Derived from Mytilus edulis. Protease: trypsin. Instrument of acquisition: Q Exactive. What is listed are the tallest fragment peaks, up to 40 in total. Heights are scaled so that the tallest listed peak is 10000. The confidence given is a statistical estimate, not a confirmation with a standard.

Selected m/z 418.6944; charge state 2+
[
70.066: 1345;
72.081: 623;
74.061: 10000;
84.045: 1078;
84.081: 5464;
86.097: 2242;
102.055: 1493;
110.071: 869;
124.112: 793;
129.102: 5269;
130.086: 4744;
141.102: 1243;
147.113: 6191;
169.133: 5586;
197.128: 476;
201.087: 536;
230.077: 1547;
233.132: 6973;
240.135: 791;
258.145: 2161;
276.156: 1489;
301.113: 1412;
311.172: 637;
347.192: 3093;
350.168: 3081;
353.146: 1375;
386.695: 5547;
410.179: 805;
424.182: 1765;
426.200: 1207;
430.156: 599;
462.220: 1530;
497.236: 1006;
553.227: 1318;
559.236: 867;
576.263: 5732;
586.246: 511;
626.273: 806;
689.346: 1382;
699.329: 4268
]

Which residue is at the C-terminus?
Lysine [K].

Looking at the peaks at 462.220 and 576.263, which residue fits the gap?
The peaks are 114.043 apart, matching asparagine (N) with residue mass 114.043.

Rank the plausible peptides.
M[Oxidation]INDAEK
How sure: 99%
Not ruled out: none

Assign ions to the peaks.
imm. E-18 84.045, imm. K-17 84.081, imm. L/I 86.097, imm. E 102.055, y1-18 129.102, y1-17 130.086, y1 147.113, b2-64 197.128, a2 233.132, y2-18 258.145, y2 276.156, internal NDA 301.113, b3-64 311.172, y3 347.192, parent-64^2+ 386.695, parent-17^2+ 410.179, b4-64 426.200, internal NDAE 430.156, y4 462.220, b5-64 497.236, y5-17 559.236, y5 576.263, b6-64 626.273, y6 689.346

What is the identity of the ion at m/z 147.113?
It is y1 at m/z 147.113: the last residue (K), charge 1+.

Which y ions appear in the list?
y1, y2, y3, y4, y5 and y6.

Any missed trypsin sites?
No, none.